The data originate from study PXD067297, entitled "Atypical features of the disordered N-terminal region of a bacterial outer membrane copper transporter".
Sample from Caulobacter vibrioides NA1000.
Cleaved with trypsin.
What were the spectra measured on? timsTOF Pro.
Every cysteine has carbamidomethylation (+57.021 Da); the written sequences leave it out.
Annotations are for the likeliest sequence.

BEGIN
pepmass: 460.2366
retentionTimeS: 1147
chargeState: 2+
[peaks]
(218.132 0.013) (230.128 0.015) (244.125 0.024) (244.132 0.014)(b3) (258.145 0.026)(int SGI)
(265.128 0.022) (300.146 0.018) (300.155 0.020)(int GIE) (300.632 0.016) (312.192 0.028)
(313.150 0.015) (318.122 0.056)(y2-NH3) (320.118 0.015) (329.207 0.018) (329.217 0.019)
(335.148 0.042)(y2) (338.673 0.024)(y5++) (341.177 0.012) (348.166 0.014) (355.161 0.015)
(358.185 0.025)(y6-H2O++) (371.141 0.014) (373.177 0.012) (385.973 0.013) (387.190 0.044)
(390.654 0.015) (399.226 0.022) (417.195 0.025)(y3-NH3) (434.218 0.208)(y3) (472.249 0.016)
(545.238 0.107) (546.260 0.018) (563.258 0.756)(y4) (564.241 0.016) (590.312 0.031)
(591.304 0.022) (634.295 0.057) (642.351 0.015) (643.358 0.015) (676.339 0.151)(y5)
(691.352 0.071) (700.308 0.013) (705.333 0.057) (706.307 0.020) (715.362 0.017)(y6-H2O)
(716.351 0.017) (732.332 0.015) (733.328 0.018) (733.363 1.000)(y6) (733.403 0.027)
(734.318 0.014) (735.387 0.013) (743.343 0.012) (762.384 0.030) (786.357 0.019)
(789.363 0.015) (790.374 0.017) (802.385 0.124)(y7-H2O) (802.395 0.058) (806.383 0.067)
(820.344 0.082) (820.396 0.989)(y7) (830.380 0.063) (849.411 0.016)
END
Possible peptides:
1. VSGIEVCR 99%
Molecular formula: C37H66N12O13S
Monoisotopic mass: 918.4593 Da
Error: -0.7 ppm
Intensity explained: 73%
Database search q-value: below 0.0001
Protein: Phosphate regulon transcriptional regulatory protein PhoB (phoB, A0A0H3C4Z4)
Organism: Caulobacter vibrioides
Measured neutral mass: 918.459 Da
Order not shown by the fragments: C7-R8